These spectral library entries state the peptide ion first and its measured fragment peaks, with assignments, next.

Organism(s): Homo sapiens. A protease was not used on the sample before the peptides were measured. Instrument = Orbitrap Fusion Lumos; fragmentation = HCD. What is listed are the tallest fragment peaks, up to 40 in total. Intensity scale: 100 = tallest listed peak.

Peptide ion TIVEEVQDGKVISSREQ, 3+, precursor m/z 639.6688
(118.086, 16), (127.039, 6), (129.102, 10), (143.118, 4), (178.220, 6),
(187.144, 100) = a2, (189.123, 21), (201.123, 8) = int(IS), (215.139, 32) = b2, (229.118, 10) = int(VE),
(314.208, 6) = b3, (358.160, 12) = int(VEE), (406.754, 8), (468.246, 5), (486.255, 6),
(488.287, 14), (519.252, 5) = y4, (567.314, 12), (585.328, 12), (591.310, 6) = b11-NH3^2,
(603.333, 7), (606.284, 21) = y5, (623.824, 6) = y11^2, (656.360, 10) = b12^2, (673.358, 15) = y12^2,
(719.368, 20) = y6, (729.373, 8), (737.879, 18) = y13^2, (791.450, 5), (793.394, 9) = y14-H2O^2,
(802.400, 31) = y14^2, (818.437, 22) = y7, (843.424, 6) = y15-NH3^2, (851.933, 78) = y15^2, (852.435, 90) = y15^2 13C,
(885.429, 5), (984.498, 5), (1003.555, 11) = y9, (1118.580, 13) = y10, (1246.649, 9) = y11
How sure: near certain

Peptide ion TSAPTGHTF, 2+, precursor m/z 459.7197
(110.071, 6) = imm(H), (116.071, 7), (120.081, 6) = imm(F), (127.050, 5), (129.102, 12),
(136.076, 5), (141.102, 6), (143.082, 11), (161.092, 34) = a2, (171.076, 82) = b2-H2O,
(189.087, 31) = b2, (195.088, 6) = int(GH), (197.092, 5), (242.114, 51) = b3-H2O, (247.621, 5),
(267.134, 6) = y2, (296.136, 7) = int(TGH), (321.156, 17) = y6-H2O^2, (330.161, 72) = y6^2, (356.673, 4) = y7-H2O^2,
(365.193, 12), (365.680, 7) = y7^2, (386.183, 8) = y3-H2O, (393.188, 24) = int(PTGH), (404.193, 10) = y3,
(443.204, 8) = y4-H2O, (464.225, 6), (476.225, 16), (494.236, 13) = int(PTGHT), (544.252, 12) = y5-H2O,
(562.262, 25) = y5, (565.272, 6), (572.247, 4), (623.296, 5), (641.304, 36) = y6-H2O,
(659.315, 100) = y6, (712.340, 13) = y7-H2O, (730.352, 38) = y7, (806.400, 4), (817.385, 9) = y8
How sure: near certain